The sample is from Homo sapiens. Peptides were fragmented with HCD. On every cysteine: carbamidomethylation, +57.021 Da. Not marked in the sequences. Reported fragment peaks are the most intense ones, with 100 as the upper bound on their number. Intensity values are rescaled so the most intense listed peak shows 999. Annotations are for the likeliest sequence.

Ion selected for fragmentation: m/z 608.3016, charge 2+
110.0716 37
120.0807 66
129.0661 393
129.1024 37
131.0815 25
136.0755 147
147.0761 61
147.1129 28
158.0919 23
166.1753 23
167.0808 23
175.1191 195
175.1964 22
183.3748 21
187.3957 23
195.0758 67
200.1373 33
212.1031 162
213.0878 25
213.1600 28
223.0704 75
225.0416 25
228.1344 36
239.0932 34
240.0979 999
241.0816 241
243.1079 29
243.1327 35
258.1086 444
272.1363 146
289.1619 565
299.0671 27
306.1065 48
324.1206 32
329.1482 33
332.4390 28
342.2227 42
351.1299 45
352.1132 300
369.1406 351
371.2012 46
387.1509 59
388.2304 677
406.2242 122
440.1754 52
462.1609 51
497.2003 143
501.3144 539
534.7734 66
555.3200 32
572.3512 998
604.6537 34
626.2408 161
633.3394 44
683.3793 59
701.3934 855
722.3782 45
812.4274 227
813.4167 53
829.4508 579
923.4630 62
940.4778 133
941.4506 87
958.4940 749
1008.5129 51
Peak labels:
175.1191 → y(1)
289.1619 → y(2)
388.2304 → y(3)
501.3144 → y(4)
572.3512 → y(5)
701.3934 → y(6)
829.4508 → y(7)
958.4940 → y(8)
258.1086 → b(2)
387.1509 → b(3)
158.0919 → y(1)-NH3
272.1363 → y(2)-NH3
371.2012 → y(3)-NH3
555.3200 → y(5)-NH3
683.3793 → y(6)-H2O
812.4274 → y(7)-NH3
406.2242 → y(7)-H2O^2+
940.4778 → y(8)-H2O
534.7734 → y(9)-H2O^2+
240.0979 → b(2)-H2O
241.0816 → b(2)-NH3
369.1406 → b(3)-H2O
497.2003 → b(4)-H2O
626.2408 → b(5)-H2O
213.1600 → LV internal
329.1482 → QEA internal
First choice: EQEQEALVNR (prob. 99%)
Calculated mass: 1214.5891 Da
Error: -0.4 ppm
Backbone bonds with an ion: 8 of 9
Source protein: Coiled-coil domain-containing protein 6 (CCDC6, Q16204)
Measured neutral mass: 1214.589 Da
Residues the ladder does not order: E1-Q2